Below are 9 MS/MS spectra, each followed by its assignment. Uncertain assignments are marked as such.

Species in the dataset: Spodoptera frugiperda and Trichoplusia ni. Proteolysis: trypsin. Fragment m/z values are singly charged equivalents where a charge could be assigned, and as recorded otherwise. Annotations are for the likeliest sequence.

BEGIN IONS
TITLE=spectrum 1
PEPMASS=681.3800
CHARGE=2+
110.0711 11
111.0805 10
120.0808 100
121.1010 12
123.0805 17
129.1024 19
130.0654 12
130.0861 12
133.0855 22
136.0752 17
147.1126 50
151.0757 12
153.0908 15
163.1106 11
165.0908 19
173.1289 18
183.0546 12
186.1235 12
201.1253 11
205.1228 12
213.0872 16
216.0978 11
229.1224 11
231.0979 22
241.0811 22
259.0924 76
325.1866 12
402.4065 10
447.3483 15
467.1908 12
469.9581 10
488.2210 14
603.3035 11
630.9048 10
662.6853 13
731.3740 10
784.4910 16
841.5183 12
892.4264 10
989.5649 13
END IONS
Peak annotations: nothing assigned
Leading candidate: no confident match

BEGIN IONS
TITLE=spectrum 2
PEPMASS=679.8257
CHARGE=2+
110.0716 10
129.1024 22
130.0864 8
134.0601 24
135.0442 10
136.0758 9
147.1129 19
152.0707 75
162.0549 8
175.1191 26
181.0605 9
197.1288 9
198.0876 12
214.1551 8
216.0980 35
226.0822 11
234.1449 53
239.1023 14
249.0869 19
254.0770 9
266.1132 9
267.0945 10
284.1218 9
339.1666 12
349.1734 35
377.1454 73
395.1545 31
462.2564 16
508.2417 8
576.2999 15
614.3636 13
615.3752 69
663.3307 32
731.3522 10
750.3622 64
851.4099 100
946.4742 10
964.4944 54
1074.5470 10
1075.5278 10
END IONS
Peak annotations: nothing assigned
Leading candidate: none found

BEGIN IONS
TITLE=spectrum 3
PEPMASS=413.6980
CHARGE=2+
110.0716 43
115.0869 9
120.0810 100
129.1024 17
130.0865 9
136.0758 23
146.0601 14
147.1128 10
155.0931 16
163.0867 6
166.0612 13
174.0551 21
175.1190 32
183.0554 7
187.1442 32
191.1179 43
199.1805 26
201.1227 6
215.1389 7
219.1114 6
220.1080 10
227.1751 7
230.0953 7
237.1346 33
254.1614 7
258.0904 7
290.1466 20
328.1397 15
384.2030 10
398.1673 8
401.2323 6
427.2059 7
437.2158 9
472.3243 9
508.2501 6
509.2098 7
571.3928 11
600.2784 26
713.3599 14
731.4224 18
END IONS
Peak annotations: nothing assigned
Leading candidate: not identified

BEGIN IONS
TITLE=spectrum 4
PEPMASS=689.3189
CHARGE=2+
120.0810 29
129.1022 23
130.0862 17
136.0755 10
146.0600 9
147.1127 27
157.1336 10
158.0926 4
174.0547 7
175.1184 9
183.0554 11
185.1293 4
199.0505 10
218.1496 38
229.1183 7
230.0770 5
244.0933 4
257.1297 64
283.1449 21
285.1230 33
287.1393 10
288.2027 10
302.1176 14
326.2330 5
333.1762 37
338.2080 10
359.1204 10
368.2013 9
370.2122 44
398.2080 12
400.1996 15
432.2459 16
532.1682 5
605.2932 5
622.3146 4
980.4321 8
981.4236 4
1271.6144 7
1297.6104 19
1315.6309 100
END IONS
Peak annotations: nothing assigned
Leading candidate: unidentified

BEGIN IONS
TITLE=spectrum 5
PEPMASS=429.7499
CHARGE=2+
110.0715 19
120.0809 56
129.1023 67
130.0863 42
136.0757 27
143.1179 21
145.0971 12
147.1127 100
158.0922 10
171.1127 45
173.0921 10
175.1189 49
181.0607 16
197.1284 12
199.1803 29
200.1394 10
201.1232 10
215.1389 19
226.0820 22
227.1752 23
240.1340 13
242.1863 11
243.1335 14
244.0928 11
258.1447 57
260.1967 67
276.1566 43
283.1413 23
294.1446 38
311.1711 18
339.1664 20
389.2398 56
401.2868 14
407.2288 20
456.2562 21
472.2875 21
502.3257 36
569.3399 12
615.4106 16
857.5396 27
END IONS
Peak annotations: 147.1127 [y1 +K], 276.1566 [y2 +E], 389.2398 [y3 +L], 502.3257 [y4 +L], 615.4106 [y5 +L], 244.0928 [b2 +EN], 129.1023 [y1-H2O], 130.0863 [y1-NH3], 258.1447 [y2-H2O], 226.0820 [b2-H2O], 339.1664 [b3-H2O]
Leading candidate: ENLLLEK
Match confidence: 90%
Calculated mass: 857.4858 Da | Matched intensity: 41%

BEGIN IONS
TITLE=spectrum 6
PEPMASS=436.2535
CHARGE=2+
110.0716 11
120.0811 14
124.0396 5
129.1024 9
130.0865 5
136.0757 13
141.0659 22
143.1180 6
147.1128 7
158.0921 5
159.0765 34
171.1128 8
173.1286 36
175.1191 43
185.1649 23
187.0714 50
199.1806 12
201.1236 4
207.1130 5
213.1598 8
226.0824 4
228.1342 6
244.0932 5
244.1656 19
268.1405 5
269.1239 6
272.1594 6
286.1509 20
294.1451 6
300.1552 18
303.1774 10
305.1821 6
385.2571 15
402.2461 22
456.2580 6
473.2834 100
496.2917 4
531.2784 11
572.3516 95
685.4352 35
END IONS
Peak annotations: 175.1191 [y1 +R], 303.1774 [y2 +Q], 402.2461 [y3 +V], 473.2834 [y4 +A], 572.3516 [y5 +V], 685.4352 [y6 +I], 187.0714 [b2 +GE], 300.1552 [b3 +I], 158.0921 [y1-NH3], 286.1509 [y2-NH3], 456.2580 [y4-NH3], 159.0765 [a2], 272.1594 [a3], 143.1180 [internal VA-CO], 171.1128 [internal VA], 185.1649 [internal IV-CO], 213.1598 [internal IV], 228.1342 [internal VQ]
Leading candidate: GEIVAVQR
Match confidence: 95%
Calculated mass: 870.4923 Da | Matched intensity: 69%

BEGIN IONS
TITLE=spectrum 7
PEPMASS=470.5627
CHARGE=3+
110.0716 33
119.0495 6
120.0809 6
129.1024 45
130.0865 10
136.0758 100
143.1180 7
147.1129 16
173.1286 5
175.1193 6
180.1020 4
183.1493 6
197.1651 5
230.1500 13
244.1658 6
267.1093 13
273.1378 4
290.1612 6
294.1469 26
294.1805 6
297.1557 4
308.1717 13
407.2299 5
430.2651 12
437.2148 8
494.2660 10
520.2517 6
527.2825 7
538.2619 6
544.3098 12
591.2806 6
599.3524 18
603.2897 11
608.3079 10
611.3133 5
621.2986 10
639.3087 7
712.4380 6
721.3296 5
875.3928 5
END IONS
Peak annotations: 147.1129 [y1 +K], 294.1469 [y2 +M(ox)], 407.2299 [y3 +L], 494.2660 [y4 +S], 129.1024 [y1-H2O], 130.0865 [y1-NH3], 230.1500 [y2-CH4SO], 430.2651 [y4-CH4SO], 591.2806 [y5-H2O]
Leading candidate: KPAKC(cam)ESDSLM(ox)K
Match confidence: 90%
Calculated mass: 1408.6690 Da | Matched intensity: 29%

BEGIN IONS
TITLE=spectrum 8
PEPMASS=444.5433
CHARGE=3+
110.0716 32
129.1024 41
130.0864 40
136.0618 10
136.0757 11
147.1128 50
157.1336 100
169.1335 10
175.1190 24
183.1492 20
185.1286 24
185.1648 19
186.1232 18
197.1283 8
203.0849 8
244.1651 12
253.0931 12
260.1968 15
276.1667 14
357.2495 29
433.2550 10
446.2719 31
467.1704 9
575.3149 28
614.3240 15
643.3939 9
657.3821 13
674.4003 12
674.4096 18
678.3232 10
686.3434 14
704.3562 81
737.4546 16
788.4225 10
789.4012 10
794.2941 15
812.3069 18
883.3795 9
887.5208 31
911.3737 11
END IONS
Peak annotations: 147.1128 [y1 +K], 260.1968 [y2 +I], 357.2495 [y3 +P], 129.1024 [y1-H2O], 130.0864 [y1-NH3], 737.4546 [y7-CH4SO], 467.1704 [b4-CH4SO], 812.3069 [b7-CH4SO], 911.3737 [b8-CH4SO], 110.0716 [Imm-H]
Leading candidate: MM(ox)DHPTM(ox)VPIK
Match confidence: 40%
Also possible: M(ox)MDHPTM(ox)VPIK (prob. 35%); M(ox)M(ox)DHPTMVPIK (prob. 15%)
The peaks do not settle the modification site.

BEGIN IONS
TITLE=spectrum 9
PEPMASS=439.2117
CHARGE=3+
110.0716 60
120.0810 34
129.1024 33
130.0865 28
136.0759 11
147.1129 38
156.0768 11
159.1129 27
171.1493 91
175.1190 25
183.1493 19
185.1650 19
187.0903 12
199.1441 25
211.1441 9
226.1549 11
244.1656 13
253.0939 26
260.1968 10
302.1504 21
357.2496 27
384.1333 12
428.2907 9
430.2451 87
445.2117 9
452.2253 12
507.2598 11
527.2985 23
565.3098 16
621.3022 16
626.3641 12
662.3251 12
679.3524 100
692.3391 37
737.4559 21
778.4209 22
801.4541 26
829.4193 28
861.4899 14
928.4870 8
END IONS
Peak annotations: 147.1129 [y1 +K], 260.1968 [y2 +I], 357.2496 [y3 +P], 801.4541 [y7], 129.1024 [y1-H2O], 130.0865 [y1-NH3], 737.4559 [y7-CH4SO], 110.0716 [Imm-H]
Leading candidate: MMDHPTM(ox)VPIK
Match confidence: 85%
Calculated mass: 1314.6134 Da | Matched intensity: 24%